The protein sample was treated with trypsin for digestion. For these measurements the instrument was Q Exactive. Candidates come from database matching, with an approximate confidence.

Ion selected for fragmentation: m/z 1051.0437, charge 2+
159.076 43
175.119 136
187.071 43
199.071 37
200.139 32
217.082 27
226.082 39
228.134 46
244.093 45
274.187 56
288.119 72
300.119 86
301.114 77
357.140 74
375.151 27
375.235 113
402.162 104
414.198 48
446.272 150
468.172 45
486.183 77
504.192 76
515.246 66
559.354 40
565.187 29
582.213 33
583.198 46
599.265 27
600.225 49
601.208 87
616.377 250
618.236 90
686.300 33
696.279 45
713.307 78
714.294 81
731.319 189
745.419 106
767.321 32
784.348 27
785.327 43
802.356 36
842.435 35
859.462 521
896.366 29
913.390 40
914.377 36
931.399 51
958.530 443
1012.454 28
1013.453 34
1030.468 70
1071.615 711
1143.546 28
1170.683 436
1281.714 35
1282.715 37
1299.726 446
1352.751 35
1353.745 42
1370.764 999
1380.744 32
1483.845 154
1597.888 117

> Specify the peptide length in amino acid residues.
20 residues long.

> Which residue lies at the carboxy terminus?
R, arginine.

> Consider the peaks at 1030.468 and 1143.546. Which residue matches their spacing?
Here the gap is 113.078, a match for leucine or isoleucine (L/I) with its residue mass of 113.084.

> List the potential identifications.
DTTGENIAEVLVNEGLATVR
ID confidence: confident, 99%

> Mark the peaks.
175.119 is y1, 274.187 is y2, 375.235 is y3, 446.272 is y4, 559.354 is y5, 616.377 is y6, 745.419 is y7, 859.462 is y8, 958.530 is y9, 1071.615 is y10, 1170.683 is y11, 1299.726 is y12, 1370.764 is y13, 1483.845 is y14, 1597.888 is y15, 217.082 is b2, 375.151 is b4, 504.192 is b5, 618.236 is b6, 731.319 is b7, 802.356 is b8, 931.399 is b9, 1030.468 is b10, 1143.546 is b11, 842.435 is y8-NH3, 1281.714 is y12-H2O, 1352.751 is y13-H2O, 1353.745 is y13-NH3, 199.071 is b2-H2O, 300.119 is b3-H2O, 357.140 is b4-H2O, 486.183 is b5-H2O, 600.225 is b6-H2O, 601.208 is b6-NH3, 713.307 is b7-H2O, 714.294 is b7-NH3, 784.348 is b8-H2O, 785.327 is b8-NH3, 913.390 is b9-H2O, 914.377 is b9-NH3, 1012.454 is b10-H2O, 159.076 is internal TG, 187.071 is internal GE, 200.139 is internal NI-CO, 226.082 is internal EN-H2O, 228.134 is internal NI, 244.093 is internal EN, 288.119 is internal TGE, 301.114 is internal GEN, 402.162 is internal TGEN, 414.198 is internal GENI, 1013.453 is b10-H2O 13C, 1282.715 is y12-H2O 13C